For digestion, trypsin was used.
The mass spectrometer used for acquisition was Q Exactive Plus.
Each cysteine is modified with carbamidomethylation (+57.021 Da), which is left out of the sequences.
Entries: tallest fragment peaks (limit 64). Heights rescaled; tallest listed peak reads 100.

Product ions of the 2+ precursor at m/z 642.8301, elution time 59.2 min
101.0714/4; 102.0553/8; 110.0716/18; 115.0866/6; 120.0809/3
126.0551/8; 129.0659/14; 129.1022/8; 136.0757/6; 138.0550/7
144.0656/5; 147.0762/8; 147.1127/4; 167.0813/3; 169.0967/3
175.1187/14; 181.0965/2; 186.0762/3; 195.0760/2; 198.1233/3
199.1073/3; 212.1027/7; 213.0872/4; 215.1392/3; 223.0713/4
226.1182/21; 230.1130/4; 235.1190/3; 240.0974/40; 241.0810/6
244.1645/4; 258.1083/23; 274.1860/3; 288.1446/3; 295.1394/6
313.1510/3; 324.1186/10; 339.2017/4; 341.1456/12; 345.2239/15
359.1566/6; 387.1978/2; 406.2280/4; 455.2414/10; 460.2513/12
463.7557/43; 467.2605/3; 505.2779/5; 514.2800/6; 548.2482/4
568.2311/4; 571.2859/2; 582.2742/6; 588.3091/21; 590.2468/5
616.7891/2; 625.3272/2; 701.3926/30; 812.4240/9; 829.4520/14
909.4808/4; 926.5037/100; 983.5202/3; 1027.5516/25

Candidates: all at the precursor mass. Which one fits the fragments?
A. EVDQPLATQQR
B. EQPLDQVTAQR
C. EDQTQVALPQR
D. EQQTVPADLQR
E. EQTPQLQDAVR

Which one? E, EQTPQLQDAVR. Compare the matched b and y ions: 1 for A, 4 for B, 1 for C, 4 for D and 13 for E.

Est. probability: 99%
Matched peaks: {"101.0714": "imm. Q", "102.0553": "a1", "175.1187": "y1", "181.0965": "internal-TP-H2O", "198.1233": "internal-PQ-CO", "199.1073": "internal-TP", "226.1182": "internal-PQ", "230.1130": "a2", "240.0974": "b2-H2O", "241.0810": "b2-NH3", "258.1083": "b2", "274.1860": "y2", "339.2017": "internal-PQL", "341.1456": "b3-H2O", "345.2239": "y3", "359.1566": "b3", "406.2280": "y7-H2O++", "455.2414": "y8-NH3++", "460.2513": "y4", "463.7557": "y8++", "467.2605": "internal-PQLQ", "505.2779": "y9-H2O++", "514.2800": "y9++", "571.2859": "y5-NH3", "588.3091": "y5", "701.3926": "y6", "812.4240": "y7-NH3", "829.4520": "y7", "909.4808": "y8-NH3", "926.5037": "y8", "1027.5516": "y9"}